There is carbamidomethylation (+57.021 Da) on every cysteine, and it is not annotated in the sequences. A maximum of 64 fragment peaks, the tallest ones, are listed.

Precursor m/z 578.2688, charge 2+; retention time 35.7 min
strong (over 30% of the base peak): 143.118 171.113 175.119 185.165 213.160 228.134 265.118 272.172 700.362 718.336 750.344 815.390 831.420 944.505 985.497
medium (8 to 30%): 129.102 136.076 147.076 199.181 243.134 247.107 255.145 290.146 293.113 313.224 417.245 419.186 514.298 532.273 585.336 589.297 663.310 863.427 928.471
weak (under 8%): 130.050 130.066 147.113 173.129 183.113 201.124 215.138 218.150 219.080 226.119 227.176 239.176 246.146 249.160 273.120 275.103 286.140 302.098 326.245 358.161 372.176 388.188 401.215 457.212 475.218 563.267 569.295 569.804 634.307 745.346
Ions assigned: 175.12 -> y1 +R, 290.15 -> y2 +D, 419.19 -> y3 +E, 532.27 -> y4 +L, 663.31 -> y5 +M, 750.34 -> y6 +S, 863.43 -> y7 +L, 293.11 -> b2 +EY, 273.12 -> y2-NH3, 275.10 -> b2-H2O, 388.19 -> b3-H2O, 475.22 -> b4-H2O, 265.12 -> a2, 358.16 -> internal-LED, 136.08 -> Y immonium
Suggested sequence: EYLSMLEDR
Reliability: almost certain, 99%
Calculated mass: 1154.5278 Da; Matched intensity: 23%; Protein match: Dedicator of cytokinesis protein 7 (DOCK7, Q96N67); Protein positions: 1720-1728; Organism: Homo sapiens; Residues the ladder does not order: E1-Y2

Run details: Source species: Homo sapiens. Sample details: strain: HEK293T; material: cells; genotype: overexpression of GFP-USF2; treatment: GFP-Trap pull-down (bait GFP-USF2); extract: GFP-Trap eluate. The protease here was trypsin. The peptide ions were fragmented by HCD; the mass spectrometer was Orbitrap Exploris 240.